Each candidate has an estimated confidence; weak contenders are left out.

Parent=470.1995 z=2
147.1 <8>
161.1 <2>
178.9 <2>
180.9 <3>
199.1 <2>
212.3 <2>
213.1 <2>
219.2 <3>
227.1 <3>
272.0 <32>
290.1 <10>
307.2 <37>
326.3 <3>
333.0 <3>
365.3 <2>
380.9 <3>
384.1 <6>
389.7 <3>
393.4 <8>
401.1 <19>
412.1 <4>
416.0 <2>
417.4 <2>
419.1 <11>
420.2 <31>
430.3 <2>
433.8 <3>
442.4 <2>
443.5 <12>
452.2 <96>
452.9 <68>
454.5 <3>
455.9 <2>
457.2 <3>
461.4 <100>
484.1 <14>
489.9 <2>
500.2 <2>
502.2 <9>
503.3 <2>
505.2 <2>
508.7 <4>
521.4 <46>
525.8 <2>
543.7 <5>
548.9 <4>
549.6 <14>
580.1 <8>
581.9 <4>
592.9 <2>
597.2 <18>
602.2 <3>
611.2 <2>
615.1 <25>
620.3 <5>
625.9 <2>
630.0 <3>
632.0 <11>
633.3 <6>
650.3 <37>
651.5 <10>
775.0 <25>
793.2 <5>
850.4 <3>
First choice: C[Carbamidomethyl]Q[Deamidated]ETLC[Carbamidomethyl]K - very high, 99%
Modifications: carbamidomethylation on C1, deamidation on Q2 and carbamidomethylation on C6
Theoretical neutral mass: 938.3838 Da
Error: +0.7 ppm
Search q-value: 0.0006
Organism: Nephila pilipes
Order not shown by the fragments: C1-Q2
Peak identities:
m/z 461.4: parent-H2O 2+
m/z 521.4: y4
m/z 307.2: y2
m/z 650.3: y5
m/z 272.0: b2-H2O
m/z 420.2: y3
m/z 401.1: b3-H2O
m/z 419.1: b3
m/z 651.5: y5 isotope
m/z 290.1: b2
m/z 502.2: b4-H2O
m/z 147.1: y1
m/z 793.2: b6

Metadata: The sample is from Nephila pilipes. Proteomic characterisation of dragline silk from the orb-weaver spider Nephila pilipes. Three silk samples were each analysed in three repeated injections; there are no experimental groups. Conditions of this sample: material: dragline silk. The peptides come from proteins digested with trypsin. MS used: LTQ Orbitrap. Low-resolution MS/MS; allow 0.5 m/z on fragment masses.